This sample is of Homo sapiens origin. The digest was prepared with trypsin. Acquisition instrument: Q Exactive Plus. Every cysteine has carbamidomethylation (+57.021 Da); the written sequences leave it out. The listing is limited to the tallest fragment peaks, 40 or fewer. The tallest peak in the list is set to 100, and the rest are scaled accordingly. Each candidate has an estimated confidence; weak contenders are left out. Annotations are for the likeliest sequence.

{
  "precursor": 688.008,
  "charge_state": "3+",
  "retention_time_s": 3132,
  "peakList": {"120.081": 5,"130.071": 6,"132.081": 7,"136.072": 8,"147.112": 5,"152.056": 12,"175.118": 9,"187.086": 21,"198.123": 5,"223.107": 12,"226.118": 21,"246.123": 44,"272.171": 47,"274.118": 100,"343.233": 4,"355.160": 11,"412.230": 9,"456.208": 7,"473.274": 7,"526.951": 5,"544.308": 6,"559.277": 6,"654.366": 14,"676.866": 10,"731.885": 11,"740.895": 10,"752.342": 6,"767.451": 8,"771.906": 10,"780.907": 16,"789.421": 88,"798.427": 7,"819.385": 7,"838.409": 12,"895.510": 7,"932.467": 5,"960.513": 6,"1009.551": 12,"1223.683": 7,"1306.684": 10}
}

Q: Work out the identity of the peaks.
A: 175.118: y1, 272.171: y2, 752.342: y6, 838.409: y14++, 559.277: y14+++, 274.118: b2, 412.230: y4-H3PO4, 654.366: y6-H3PO4, 767.451: y7-H3PO4, 895.510: y8-H3PO4, 1009.551: y9-H3PO4, 1223.683: y11-H3PO4, 676.866: y12-H3PO4++, 740.895: y13-H3PO4++, 789.421: y14-H3PO4++, 246.123: a2, 198.123: int PQ-CO, 226.118: int PQ, 355.160: int PQE, 456.208: int PQET

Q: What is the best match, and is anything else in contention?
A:
1) SWIPQETLNQINKAS[Phospho]PR (99%)